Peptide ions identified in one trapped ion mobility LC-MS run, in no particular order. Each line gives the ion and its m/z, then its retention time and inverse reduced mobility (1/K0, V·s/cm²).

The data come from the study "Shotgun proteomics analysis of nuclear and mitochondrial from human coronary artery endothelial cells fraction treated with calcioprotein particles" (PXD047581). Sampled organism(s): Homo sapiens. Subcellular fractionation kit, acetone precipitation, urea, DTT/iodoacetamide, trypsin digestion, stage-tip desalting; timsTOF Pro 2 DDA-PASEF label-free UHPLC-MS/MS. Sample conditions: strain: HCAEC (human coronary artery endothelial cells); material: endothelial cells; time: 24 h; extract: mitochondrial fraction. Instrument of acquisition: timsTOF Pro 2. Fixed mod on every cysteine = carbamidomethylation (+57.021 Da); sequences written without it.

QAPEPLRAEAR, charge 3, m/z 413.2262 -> 1/K0 0.758, RT 9.7 min
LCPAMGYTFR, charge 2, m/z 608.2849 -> 1/K0 0.910, RT 26.9 min
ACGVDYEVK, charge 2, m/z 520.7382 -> 1/K0 0.849, RT 12.4 min
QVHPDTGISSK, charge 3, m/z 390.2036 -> 1/K0 0.750, RT 7.9 min
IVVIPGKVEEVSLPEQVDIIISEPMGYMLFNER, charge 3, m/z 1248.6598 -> 1/K0 1.125, RT 53.2 min
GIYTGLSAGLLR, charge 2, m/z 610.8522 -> 1/K0 0.973, RT 37.1 min
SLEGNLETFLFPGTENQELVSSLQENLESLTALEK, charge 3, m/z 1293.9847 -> 1/K0 1.162, RT 54.4 min
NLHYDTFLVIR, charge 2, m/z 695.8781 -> 1/K0 0.988, RT 35.1 min
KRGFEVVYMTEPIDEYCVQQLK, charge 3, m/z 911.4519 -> 1/K0 0.944, RT 37.8 min
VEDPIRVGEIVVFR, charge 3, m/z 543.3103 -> 1/K0 0.819, RT 41.3 min
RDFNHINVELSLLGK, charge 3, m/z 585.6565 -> 1/K0 0.817, RT 34.1 min
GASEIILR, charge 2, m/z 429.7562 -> 1/K0 0.779, RT 18.2 min
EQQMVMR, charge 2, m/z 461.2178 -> 1/K0 0.814, RT 9.9 min
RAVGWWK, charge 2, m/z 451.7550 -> 1/K0 0.785, RT 14.7 min
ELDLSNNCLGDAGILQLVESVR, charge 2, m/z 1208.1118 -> 1/K0 1.259, RT 52.3 min
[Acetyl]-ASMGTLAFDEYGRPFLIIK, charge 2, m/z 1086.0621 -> 1/K0 1.298, RT 51.6 min
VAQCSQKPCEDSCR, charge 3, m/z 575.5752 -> 1/K0 0.796, RT 7.1 min
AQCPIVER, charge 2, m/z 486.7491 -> 1/K0 0.796, RT 10.1 min
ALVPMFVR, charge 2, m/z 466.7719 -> 1/K0 0.815, RT 35.5 min
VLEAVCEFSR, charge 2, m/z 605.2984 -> 1/K0 0.897, RT 25.8 min
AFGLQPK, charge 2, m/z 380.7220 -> 1/K0 0.739, RT 14.8 min
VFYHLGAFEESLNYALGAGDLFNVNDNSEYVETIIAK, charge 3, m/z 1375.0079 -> 1/K0 1.225, RT 52.6 min
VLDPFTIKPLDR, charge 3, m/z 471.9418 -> 1/K0 0.808, RT 37.1 min
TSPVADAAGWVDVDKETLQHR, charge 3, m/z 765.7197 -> 1/K0 0.980, RT 32.1 min
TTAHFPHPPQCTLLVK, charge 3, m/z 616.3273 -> 1/K0 0.863, RT 23.8 min
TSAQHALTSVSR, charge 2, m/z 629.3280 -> 1/K0 0.916, RT 9.0 min
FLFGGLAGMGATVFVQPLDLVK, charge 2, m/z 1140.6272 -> 1/K0 1.432, RT 54.0 min
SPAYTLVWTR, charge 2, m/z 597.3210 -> 1/K0 0.892, RT 31.7 min
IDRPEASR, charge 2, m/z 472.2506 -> 1/K0 0.827, RT 7.3 min
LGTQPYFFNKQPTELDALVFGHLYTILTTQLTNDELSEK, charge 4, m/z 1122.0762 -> 1/K0 1.080, RT 53.4 min
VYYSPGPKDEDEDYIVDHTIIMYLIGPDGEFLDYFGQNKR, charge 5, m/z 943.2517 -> 1/K0 1.115, RT 52.6 min
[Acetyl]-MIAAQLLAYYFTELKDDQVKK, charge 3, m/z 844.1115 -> 1/K0 1.039, RT 54.5 min
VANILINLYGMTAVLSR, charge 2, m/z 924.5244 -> 1/K0 1.149, RT 52.8 min
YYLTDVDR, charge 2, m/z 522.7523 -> 1/K0 0.848, RT 19.5 min
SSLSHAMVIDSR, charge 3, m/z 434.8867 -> 1/K0 0.738, RT 15.2 min
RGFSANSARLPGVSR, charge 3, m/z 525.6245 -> 1/K0 0.825, RT 15.2 min
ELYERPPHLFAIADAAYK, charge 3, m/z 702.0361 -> 1/K0 0.868, RT 34.9 min
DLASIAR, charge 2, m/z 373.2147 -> 1/K0 0.733, RT 16.7 min
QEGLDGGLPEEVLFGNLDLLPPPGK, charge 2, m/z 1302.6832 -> 1/K0 1.353, RT 52.8 min
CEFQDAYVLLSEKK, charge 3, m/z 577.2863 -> 1/K0 0.856, RT 32.6 min
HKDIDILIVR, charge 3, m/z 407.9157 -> 1/K0 0.785, RT 22.4 min
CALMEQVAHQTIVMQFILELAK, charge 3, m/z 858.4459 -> 1/K0 1.072, RT 53.4 min
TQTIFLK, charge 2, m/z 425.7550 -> 1/K0 0.773, RT 19.6 min
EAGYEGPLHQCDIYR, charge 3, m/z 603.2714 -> 1/K0 0.815, RT 20.8 min
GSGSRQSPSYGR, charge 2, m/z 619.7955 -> 1/K0 0.890, RT 6.9 min